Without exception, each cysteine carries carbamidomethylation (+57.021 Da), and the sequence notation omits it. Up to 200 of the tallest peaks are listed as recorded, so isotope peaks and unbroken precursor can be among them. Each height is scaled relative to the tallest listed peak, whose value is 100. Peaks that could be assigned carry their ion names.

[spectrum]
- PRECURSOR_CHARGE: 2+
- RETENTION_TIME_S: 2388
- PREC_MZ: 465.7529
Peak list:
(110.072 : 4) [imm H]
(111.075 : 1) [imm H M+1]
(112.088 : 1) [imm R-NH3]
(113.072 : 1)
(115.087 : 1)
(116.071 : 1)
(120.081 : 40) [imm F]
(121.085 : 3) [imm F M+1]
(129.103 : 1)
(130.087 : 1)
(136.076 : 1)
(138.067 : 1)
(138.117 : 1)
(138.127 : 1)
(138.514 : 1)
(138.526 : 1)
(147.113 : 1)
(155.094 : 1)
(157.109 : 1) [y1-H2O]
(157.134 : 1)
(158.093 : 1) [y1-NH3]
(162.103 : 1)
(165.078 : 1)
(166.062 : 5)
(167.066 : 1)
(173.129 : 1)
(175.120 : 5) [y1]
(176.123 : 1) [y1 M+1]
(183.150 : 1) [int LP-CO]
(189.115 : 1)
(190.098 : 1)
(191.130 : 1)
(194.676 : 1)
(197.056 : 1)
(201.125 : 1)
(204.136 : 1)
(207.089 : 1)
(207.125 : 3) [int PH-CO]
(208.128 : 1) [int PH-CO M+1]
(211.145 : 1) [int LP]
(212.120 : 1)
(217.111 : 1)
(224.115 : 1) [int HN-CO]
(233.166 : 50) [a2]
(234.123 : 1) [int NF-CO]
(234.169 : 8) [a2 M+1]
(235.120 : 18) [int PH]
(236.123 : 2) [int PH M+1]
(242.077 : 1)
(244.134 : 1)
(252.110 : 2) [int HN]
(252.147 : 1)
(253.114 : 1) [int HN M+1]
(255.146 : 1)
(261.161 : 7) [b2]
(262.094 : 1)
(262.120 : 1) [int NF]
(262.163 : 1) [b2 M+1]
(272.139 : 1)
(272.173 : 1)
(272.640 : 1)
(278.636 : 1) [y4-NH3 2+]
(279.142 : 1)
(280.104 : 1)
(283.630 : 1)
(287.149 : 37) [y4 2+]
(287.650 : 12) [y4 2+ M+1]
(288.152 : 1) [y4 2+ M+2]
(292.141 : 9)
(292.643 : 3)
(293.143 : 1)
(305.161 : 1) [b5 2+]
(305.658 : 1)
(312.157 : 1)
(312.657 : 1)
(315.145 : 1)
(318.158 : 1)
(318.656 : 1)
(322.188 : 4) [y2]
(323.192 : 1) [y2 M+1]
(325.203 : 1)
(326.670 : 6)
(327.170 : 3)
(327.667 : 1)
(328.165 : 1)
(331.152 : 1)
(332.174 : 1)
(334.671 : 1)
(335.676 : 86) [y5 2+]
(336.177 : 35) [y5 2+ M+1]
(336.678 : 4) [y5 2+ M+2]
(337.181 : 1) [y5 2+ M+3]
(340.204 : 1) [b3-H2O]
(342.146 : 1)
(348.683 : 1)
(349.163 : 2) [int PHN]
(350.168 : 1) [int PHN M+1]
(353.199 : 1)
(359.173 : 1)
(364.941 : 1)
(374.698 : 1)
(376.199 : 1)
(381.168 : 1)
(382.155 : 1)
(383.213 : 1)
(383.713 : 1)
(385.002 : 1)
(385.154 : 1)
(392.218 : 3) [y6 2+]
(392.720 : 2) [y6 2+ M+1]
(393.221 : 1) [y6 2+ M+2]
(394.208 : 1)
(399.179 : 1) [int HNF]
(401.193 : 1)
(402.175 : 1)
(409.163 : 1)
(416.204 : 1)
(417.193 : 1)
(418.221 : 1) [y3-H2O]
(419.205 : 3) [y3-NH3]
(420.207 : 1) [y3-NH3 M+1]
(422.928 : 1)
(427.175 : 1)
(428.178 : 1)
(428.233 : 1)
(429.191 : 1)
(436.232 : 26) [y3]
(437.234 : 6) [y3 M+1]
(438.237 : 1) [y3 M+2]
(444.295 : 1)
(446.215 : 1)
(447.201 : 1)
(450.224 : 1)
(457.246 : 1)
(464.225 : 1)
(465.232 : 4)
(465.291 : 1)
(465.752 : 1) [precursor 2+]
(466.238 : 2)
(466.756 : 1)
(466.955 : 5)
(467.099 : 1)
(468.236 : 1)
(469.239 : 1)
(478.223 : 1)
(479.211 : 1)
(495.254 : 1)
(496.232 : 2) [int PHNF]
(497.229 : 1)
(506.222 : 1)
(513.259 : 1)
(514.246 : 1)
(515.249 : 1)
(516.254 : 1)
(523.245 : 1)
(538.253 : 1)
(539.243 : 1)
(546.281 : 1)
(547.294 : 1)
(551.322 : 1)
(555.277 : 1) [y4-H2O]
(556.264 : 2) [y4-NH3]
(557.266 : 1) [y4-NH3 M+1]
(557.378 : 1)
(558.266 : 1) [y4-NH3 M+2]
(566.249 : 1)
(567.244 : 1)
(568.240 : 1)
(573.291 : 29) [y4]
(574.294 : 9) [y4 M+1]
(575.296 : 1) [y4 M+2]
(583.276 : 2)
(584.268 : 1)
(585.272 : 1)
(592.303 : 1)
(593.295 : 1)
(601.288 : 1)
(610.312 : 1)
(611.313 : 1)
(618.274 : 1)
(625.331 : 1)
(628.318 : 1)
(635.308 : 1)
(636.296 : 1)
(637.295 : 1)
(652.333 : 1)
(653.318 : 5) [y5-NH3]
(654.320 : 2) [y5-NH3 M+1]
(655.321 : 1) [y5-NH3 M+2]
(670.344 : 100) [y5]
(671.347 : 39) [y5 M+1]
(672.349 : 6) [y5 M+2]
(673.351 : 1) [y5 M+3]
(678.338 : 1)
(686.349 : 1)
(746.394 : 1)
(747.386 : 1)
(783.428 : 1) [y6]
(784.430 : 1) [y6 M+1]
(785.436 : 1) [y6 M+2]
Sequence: FLPHNFR (confidence 99%)
PTMs: none
Molecular formula: C45H63N13O9
Precursor mass error: +4.4 ppm
Bonds covered: 6 of 6
From protein: Disintegrin and metalloproteinase domain-containing protein 2 (ADAM2, Q99965)
Position in protein: 65-71
Residues the ladder does not order: none

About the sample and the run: Material from Homo sapiens was analysed. Which fragmentation method? HCD.